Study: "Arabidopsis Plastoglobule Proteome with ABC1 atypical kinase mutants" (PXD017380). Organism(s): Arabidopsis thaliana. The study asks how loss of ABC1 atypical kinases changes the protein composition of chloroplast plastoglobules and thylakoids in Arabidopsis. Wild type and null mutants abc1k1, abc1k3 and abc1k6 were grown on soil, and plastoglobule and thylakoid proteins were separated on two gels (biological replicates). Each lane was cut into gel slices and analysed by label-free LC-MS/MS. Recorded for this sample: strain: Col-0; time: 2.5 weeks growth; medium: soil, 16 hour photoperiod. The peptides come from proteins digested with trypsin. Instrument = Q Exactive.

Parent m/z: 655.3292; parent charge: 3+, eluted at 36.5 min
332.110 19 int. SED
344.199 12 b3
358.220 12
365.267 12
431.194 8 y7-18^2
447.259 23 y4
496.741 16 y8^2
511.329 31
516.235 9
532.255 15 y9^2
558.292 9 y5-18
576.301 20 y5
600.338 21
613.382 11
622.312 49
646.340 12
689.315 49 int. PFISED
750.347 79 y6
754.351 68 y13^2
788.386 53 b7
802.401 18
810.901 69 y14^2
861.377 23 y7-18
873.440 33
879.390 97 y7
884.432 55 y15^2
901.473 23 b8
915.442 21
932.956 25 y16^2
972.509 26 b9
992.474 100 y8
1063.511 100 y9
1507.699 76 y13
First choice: VPFISEDIALEC[+71.0371]EGKDK
Confidence: 0.90
Formula: C86H138N20O30S; Mass error: +2.5 ppm; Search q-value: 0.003; Source protein: Photosystem I reaction center subunit N, chloroplastic (PSAN, P49107); Protein positions: 144-160; Order taken from the database: S5-D7, G14-K17